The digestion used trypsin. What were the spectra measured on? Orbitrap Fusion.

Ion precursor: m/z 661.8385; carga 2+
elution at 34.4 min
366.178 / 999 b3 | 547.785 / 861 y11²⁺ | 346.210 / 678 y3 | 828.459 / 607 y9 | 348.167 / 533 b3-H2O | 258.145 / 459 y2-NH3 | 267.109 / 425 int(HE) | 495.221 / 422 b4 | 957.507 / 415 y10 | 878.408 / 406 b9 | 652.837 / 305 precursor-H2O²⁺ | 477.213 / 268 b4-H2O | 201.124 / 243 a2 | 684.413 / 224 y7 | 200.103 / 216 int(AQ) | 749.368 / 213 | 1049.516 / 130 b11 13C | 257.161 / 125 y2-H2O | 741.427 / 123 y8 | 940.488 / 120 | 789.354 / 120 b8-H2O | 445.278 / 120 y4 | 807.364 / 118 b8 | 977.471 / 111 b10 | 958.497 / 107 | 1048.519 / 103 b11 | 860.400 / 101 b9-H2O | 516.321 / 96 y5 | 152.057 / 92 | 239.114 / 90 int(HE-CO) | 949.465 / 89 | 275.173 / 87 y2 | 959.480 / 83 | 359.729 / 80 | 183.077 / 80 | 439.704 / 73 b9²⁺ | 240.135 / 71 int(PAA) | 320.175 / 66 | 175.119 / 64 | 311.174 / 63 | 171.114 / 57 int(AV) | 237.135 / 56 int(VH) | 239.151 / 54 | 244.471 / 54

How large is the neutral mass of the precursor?
Result 1321.662 Da; calc: (m/z − 1.00728) × 2.

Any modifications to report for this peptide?
The answer is no.

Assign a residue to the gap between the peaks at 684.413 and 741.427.
Gap: 57.014 | Match: glycine (G) | Residue mass: 57.021

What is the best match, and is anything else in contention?
EVHESGPAAVAQK
Estimated probability: 0.99